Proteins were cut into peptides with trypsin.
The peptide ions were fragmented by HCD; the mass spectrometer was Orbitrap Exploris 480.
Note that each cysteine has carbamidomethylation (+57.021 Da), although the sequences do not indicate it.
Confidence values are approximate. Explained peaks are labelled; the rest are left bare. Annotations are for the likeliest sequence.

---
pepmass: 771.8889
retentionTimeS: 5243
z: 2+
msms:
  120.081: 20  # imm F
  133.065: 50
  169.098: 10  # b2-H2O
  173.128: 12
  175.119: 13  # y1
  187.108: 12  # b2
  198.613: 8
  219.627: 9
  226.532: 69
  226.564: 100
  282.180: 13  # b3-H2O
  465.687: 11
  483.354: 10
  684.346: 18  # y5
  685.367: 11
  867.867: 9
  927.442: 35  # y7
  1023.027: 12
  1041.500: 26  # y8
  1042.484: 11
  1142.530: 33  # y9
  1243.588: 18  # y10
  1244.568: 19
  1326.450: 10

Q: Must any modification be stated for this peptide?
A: No, none.

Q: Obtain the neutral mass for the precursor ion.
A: First m/z − 1.00728, then × 2: 1541.763 Da.

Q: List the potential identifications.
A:
- VSLTTNGWTNFFR, probability 99%

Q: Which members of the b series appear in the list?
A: b2.

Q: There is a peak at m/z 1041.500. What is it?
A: The ion observed at m/z 1041.500 is y8. It represents the last 8 residues (NGWTNFFR), charge 1+.